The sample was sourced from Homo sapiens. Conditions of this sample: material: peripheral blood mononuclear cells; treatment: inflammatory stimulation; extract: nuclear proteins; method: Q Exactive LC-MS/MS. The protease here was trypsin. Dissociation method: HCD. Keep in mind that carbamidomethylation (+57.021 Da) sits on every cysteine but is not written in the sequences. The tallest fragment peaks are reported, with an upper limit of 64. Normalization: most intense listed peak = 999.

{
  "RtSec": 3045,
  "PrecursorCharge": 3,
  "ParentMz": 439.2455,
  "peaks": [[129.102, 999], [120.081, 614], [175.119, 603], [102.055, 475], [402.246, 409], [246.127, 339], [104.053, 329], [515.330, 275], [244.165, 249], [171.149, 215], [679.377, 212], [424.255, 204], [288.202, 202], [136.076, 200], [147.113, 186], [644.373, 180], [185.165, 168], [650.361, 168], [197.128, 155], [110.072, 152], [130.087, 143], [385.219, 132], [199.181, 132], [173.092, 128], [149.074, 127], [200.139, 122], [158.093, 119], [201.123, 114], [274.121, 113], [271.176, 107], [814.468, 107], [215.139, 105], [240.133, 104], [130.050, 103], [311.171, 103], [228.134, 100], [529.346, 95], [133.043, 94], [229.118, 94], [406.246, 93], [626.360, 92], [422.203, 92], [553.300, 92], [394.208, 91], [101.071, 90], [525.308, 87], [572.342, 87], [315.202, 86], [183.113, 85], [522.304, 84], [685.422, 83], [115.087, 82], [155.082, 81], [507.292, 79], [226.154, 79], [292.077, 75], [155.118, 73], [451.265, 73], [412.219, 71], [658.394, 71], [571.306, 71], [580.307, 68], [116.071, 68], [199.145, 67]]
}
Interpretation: EAKITEELNLR
Match confidence: 99%
Other candidates: n/a
Modifications: none; Calculated monoisotopic mass: 1314.7143 Da; Precursor mass error: +0.3 ppm; Source protein: Vacuolar protein sorting-associated protein 72 homolog (VPS72, Q15906); Species: Homo sapiens; Neutral mass: 1314.715 Da; Stretches of unproven order: E1-E6
Matched peaks: 102.055 (a1), 158.093 (y1-NH3), 173.092 (a2), 175.119 (y1), 271.176 (y2-NH3), 288.202 (y2), 311.171 (b3-H2O), 385.219 (y3-NH3), 402.246 (y3), 424.255 (b4-H2O), 515.330 (y4), 525.308 (b5-H2O), 571.306 (b10 2+), 626.360 (y5-H2O), 644.373 (y5)
Likely co-fragmented peptide: MCLVEIEKAPK, 3+, precursor 439.90. Ions: 147.113 (y1), 244.165 (y2), 292.077 (b2), 315.202 (y3), 572.342 (y5), 685.422 (y6), 814.468 (y7)